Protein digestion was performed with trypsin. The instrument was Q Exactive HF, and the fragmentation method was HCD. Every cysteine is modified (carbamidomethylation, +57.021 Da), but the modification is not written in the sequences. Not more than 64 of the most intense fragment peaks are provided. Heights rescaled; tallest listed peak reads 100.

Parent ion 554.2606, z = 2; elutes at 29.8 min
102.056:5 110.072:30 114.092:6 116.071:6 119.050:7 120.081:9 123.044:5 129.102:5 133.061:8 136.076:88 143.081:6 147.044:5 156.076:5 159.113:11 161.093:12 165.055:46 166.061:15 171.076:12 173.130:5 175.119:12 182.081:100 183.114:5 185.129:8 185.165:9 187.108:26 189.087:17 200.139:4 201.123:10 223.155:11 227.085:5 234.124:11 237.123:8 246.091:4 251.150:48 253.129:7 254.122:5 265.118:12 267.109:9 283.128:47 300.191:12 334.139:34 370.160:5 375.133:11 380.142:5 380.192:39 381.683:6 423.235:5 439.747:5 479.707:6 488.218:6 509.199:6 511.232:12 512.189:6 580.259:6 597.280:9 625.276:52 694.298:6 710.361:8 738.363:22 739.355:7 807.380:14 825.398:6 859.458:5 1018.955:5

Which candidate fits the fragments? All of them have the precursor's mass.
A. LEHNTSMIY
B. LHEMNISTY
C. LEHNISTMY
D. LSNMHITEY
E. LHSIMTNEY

B. A count of matched b and y ions gives 2 for A, 10 for B, 2 for C, 2 for D and 2 for E.

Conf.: near certain
Assigned peaks: 102.06 (immonium E), 110.07 (immonium H), 136.08 (immonium Y), 161.09 (int. ST-28), 171.08 (int. ST-18), 173.13 (int. IS-28), 182.08 (y1), 183.11 (int. IS-18), 189.09 (int. ST), 201.12 (int. IS), 223.16 (a2), 246.09 (int. MN), 251.15 (b2), 265.12 (y2-18), 267.11 (int. HE), 283.13 (y2), 370.16 (y3), 375.13 (int. EMN), 380.19 (b3), 488.22 (int. EMNI), 511.23 (b4), 512.19 (int. HEMN), 580.26 (y5-17), 597.28 (y5), 625.28 (b5), 710.36 (a6), 738.36 (b6), 807.38 (b7-18), 825.40 (b7)